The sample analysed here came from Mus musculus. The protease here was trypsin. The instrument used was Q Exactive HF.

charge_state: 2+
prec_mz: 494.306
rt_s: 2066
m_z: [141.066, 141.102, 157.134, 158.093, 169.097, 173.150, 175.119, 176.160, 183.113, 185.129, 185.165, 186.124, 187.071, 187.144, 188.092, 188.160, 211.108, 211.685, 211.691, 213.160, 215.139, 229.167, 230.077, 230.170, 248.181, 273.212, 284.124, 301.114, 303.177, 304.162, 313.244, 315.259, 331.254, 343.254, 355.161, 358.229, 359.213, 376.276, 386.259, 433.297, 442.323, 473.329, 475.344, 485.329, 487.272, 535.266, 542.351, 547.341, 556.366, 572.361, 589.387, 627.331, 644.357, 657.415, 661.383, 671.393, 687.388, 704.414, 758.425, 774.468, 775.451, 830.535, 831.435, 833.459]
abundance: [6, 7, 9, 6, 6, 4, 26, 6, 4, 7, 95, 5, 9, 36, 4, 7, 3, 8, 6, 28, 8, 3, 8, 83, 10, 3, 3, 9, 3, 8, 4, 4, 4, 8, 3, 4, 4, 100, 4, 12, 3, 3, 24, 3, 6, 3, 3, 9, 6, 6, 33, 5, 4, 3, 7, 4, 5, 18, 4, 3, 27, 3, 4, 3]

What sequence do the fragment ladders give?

Precursor at m/z 494.306 and 2+, hence neutral mass 986.597 Da.

The y ions, taken from the C-terminus, build up from water plus a proton (19.018):
y1 376.276: +357.258 = K(+229.16)
y2 475.344: +99.068 = V
y3 589.387: +114.043 = N
y4 704.414: +115.027 = D
y5 775.451: +71.037 = A
Spacing between the final y ion and MH+: 212.15 = a gap that fits L/I + V (order open)

The steps fix [212.15]ADNVK(tmt), where a mass stands for residues that they leave open.

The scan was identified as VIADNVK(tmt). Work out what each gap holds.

The gap of 212.15 is VI, calculated 212.152.
The whole peptide comes to 986.596 Da, against 986.597 measured.

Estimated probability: 99%
Ions assigned: {"IA-CO internal": 157.134, "IA internal": 185.129, "a2": 185.165, "AD internal": 187.071, "b2": 213.160, "DN internal": 230.077, "tag ion": 230.170, "ADN internal": 301.114, "y1": 376.276, "y2": 475.344, "y3-NH3": 572.361, "y3": 589.387, "y4-NH3": 687.388, "y4": 704.414, "y5-NH3": 758.425, "y5": 775.451}